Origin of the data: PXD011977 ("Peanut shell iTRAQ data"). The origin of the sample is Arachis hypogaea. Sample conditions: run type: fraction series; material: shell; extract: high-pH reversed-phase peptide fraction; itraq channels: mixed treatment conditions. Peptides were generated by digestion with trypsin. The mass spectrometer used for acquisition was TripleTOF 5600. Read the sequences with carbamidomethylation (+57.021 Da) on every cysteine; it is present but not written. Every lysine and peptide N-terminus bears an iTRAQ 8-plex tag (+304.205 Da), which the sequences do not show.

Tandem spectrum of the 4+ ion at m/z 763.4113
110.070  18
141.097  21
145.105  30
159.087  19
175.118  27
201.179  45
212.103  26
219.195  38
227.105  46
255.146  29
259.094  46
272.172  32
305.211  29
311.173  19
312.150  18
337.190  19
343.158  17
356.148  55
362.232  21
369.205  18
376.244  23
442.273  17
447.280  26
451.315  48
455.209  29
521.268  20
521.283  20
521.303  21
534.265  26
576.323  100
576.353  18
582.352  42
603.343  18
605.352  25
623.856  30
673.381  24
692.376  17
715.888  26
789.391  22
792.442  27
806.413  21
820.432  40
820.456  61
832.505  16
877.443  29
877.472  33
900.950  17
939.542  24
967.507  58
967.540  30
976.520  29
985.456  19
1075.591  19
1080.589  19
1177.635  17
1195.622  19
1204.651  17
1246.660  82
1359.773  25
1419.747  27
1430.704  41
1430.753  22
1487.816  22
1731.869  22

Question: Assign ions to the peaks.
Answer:
451.315: y1 +K
582.352: y2 +M
832.505: y4 +HI
1177.635: y7 +SEE
1419.747: y9 +IE
376.244: b1 +A
447.280: b2 +A
576.323: b3 +E
673.381: b4 +P
820.456: b5 +F
967.507: b6 +F
1080.589: b7 +L
110.070: Imm-H
305.211: intact tag

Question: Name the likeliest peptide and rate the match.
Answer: AAEPFFLLAGPNVIESEEHIMK
Match probability: 0.99

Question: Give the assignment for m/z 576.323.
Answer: mz=576.323; ion=b3; description=the first 3 residues (AAE), charge 1+